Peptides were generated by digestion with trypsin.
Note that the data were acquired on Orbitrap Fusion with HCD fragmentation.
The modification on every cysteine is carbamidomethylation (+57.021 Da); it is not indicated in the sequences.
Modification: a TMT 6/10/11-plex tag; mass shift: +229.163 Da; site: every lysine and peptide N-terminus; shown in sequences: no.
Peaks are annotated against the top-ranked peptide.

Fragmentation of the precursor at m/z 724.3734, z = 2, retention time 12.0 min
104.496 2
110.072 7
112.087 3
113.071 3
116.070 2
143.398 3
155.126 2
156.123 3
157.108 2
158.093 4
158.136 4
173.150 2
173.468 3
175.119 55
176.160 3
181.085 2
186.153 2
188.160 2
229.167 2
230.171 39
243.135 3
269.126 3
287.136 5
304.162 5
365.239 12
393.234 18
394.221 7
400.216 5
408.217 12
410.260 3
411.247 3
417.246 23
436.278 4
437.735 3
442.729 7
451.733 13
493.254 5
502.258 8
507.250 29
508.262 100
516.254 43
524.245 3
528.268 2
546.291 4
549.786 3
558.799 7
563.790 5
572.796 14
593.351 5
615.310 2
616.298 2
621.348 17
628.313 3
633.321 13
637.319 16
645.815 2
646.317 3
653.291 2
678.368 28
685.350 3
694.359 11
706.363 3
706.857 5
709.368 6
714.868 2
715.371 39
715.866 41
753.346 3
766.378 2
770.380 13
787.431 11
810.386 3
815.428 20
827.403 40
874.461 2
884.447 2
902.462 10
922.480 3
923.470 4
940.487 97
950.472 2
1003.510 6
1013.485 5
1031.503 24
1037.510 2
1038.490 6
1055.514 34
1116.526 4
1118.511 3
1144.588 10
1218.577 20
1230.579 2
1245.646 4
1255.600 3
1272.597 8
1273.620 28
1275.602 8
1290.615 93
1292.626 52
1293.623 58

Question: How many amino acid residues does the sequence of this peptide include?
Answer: Its length is 10 residues.

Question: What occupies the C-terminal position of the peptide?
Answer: R (arginine).

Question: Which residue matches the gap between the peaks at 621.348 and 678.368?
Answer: The match is glycine (G): gap 57.020, residue mass 57.021.

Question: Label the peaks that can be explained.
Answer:
m/z 175.119: y(1)
m/z 304.162: y(2)
m/z 417.246: y(3)
m/z 546.291: y(4)
m/z 633.321: y(5)
m/z 770.380: y(6)
m/z 827.403: y(7)
m/z 940.487: y(8)
m/z 1055.514: y(9)
m/z 393.234: b(1)
m/z 508.262: b(2)
m/z 621.348: b(3)
m/z 678.368: b(4)
m/z 815.428: b(5)
m/z 408.217: b(5)^2
m/z 902.462: b(6)
m/z 451.733: b(6)^2
m/z 1031.503: b(7)
m/z 516.254: b(7)^2
m/z 1144.588: b(8)
m/z 572.796: b(8)^2
m/z 1273.620: b(9)
m/z 637.319: b(9)^2
m/z 157.108: y(1)-H2O
m/z 158.093: y(1)-NH3
m/z 287.136: y(2)-NH3
m/z 400.216: y(3)-NH3
m/z 615.310: y(5)-H2O
m/z 616.298: y(5)-NH3
m/z 922.480: y(8)-H2O
m/z 1037.510: y(9)-H2O
m/z 1038.490: y(9)-NH3
m/z 884.447: b(6)-H2O
m/z 442.729: b(6)-H2O^2
m/z 1013.485: b(7)-H2O
m/z 507.250: b(7)-H2O^2
m/z 563.790: b(8)-H2O^2
m/z 628.313: b(9)-H2O^2
m/z 365.239: a(1)
m/z 593.351: a(3)
m/z 787.431: a(5)
m/z 874.461: a(6)
m/z 1003.510: a(7)
m/z 715.371: p-H2O^2
m/z 715.866: p-NH3^2
m/z 243.135: internal-EI
m/z 110.072: imm H
m/z 112.087: imm R-NH3
m/z 230.171: cleaved tag

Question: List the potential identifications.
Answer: YDIGHSEIER [almost certain, 99%]